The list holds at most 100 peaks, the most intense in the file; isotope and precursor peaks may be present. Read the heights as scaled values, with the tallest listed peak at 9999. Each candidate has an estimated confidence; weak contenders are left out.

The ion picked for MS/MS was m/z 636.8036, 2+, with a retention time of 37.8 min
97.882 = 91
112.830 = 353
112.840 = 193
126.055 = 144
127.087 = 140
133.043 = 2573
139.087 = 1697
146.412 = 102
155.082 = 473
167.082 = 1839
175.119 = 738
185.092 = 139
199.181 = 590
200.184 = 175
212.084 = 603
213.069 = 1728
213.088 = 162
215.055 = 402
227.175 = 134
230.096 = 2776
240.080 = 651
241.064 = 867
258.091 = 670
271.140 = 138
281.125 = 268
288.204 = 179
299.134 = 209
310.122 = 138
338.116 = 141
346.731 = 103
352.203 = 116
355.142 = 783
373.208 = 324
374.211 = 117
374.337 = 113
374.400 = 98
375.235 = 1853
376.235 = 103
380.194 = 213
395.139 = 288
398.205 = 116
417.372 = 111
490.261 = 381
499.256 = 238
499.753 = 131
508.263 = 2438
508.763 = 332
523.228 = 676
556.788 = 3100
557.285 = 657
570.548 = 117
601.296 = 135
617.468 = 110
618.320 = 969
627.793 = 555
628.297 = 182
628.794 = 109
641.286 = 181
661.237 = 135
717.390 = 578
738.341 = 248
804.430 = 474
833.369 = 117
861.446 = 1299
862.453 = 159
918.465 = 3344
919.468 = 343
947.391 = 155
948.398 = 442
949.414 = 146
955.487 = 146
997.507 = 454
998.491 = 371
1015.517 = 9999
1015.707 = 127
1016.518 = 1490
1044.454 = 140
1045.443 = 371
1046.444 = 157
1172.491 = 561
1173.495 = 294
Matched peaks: {"175.119": "y1 +R", "288.204": "y2 +L", "375.235": "y3 +S", "490.261": "y4 +D", "618.320": "y5 +Q", "717.390": "y6 +V", "861.446": "y8 +GS", "918.465": "y9 +G", "1015.517": "y10 +P", "508.263": "y10^2+", "556.788": "y11^2+ +P", "258.091": "b2 +C[+57.0215]P", "355.142": "b3 +P", "601.296": "y5-NH3", "997.507": "y10-H2O", "998.491": "y10-NH3", "499.256": "y10-H2O^2+", "240.080": "b2-H2O", "133.043": "a1", "230.096": "a2", "627.793": "precursor-H2O^2+", "127.087": "int(PG-CO)", "155.082": "int(PG)", "299.134": "int(PGGS)", "398.205": "int(PGGSV)", "499.753": "y10-H2O^2+ isotope", "508.763": "y10^2+ isotope", "628.297": "precursor-H2O^2+ isotope", "628.794": "precursor-H2O^2+ 2nd isotope", "862.453": "y8 isotope", "919.468": "y9 isotope", "1016.518": "y10 isotope"}
ID: C[+57.0215]PPGGSVQDSLR
P(correct): 99%
Theoretical neutral mass: 1271.5928 Da
Precursor error: -0.1 ppm
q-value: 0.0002
Protein match: Retinal guanylyl cyclase 1 (Gucy2e, P52785)
Residues: 318-329
Protein's organism: Mus musculus

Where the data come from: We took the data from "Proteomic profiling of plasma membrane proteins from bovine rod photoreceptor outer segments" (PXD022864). The study covers Bos taurus and Mus musculus. Sample conditions: material: retina serial section; section number: 1. Digestion protease: trypsin. The peptide ions were fragmented by HCD; the mass spectrometer was Q Exactive HF.